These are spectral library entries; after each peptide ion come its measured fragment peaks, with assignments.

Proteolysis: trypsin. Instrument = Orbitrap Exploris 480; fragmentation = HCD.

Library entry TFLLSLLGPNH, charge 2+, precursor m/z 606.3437
(101.071 13)
(102.055 67)
(110.071 18) <imm(H)>
(115.086 13)
(120.081 89) <imm(F)>
(127.087 18)
(129.103 100)
(130.086 14)
(143.118 16)
(147.113 23)
(156.076 14) <y1+>
(175.090 14)
(175.119 11)
(199.181 10)
(201.124 12)
(217.134 10)
(221.129 89) <a2+>
(227.103 9)
(240.099 16)
(240.133 20)
(241.082 9)
(249.124 77) <b2+>
(294.182 9)
(317.185 16)
(362.209 30) <b3+>
(367.170 17) <y3+>
(374.170 10)
(375.722 10)
(424.194 54) <y4+>
(497.782 11)
(529.307 14)
(537.279 28) <y5+>
(572.322 32)
(572.655 20)
(595.303 12)
(600.316 13)
(601.685 9)
(602.858 10)
(610.663 12)
(610.993 10)
(633.362 36)
(650.362 14) <y6+>
(653.680 26)
(654.017 17)
(673.350 24)
(686.589 10)
(692.021 28)
(692.357 23)
(719.227 11)
(719.372 18)
(719.513 11)
(720.911 10)
(729.890 12)
(730.388 19)
(735.036 33)
(735.369 35)
(737.397 55) <y7+>
(737.659 10)
(778.051 28)
(778.386 20)
(803.421 11)
(850.478 35) <y8+>
(963.565 31) <y9+>
(995.528 12)
Confidence: 0.99

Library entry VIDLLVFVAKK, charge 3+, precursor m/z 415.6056
(102.055 4)
(110.072 8)
(115.088 3)
(120.081 54) <imm(F)>
(129.102 42) <y1-H2O+>
(130.086 6) <y1-NH3+>
(136.077 6)
(143.118 18) <int(VA-CO)>
(147.113 15) <y1+>
(157.235 4)
(171.114 12) <int(VA)>
(175.119 5)
(185.165 100) <a2+>
(199.181 8) <int(LL-CO)>
(200.139 21) <int(AK)>
(201.088 4)
(201.124 66) <int(ID-CO)>
(206.692 3)
(208.640 3)
(213.160 23) <b2+>
(215.141 4)
(217.137 5)
(219.150 9) <int(VF-CO)>
(227.176 8) <int(LL)>
(229.118 61) <int(ID)>
(247.146 8) <int(VF)>
(275.209 14) <y2+>
(284.102 5)
(286.141 8)
(296.696 10) <y5++>
(302.113 7)
(328.187 22) <b3+>
(342.203 41) <int(IDL)>
(344.978 11)
(346.250 23) <y3+>
(346.729 4)
(358.666 4)
(360.231 5) <int(LVF)>
(361.202 5)
(402.777 8) <y7++>
(403.270 4)
(413.277 13) <a4+>
(417.255 4)
(441.272 23) <b4+>
(445.315 25) <y4+>
(455.288 7) <int(IDLL)>
(459.313 7) <y8++>
(516.828 21) <y9++>
(517.323 17)
(526.362 5) <a5+>
(538.215 5)
(547.282 21)
(554.355 8) <b5+>
(573.367 9) <y10++>
(592.382 69) <y5+>
(660.370 14)
(661.362 4)
(691.451 61) <y6+>
(694.366 4)
(804.535 45) <y7+>
(917.624 12) <y8+>
(1032.644 10) <y9+>
(1033.666 4)
(1114.846 4)
Confidence: 0.99

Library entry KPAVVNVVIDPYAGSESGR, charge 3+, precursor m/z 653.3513
(101.071 17)
(102.055 15) <imm(E)>
(120.081 16)
(129.103 66)
(136.076 20) <imm(Y)>
(143.118 34)
(157.134 13)
(159.092 28)
(171.113 17)
(173.129 11)
(175.119 31) <y1+>
(185.129 10)
(185.165 13)
(201.124 12)
(209.092 23)
(215.140 11)
(226.119 23)
(233.129 15)
(243.139 14)
(284.102 12)
(462.215 36) <y9++>
(553.949 11)
(572.328 13)
(579.793 18)
(582.334 13)
(590.274 24)
(590.370 22)
(592.268 42) <y6+>
(609.378 17) <b6+>
(614.956 11)
(617.313 13)
(624.375 11)
(625.374 100)
(631.314 15)
(643.824 11)
(644.319 24)
(646.372 19)
(647.692 9)
(663.306 42) <y7+>
(708.446 46) <b7+>
(722.882 16)
(733.365 11)
(746.459 28)
(775.418 11)
(807.513 32) <b8+>
(817.493 13)
(826.368 18) <y8+>
(830.419 35)
(857.992 37)
(887.416 19)
(890.443 17)
(898.956 9)
(920.595 11) <b9+>
(922.931 16)
(923.423 68) <y9+>
(955.983 20)
(977.524 13)
(1035.623 30) <b10+>
(1038.447 16) <y10+>
(1100.047 9)
(1106.513 17)
(1151.541 13) <y11+>
(1193.545 16)
(1205.609 16)
Confidence: 0.99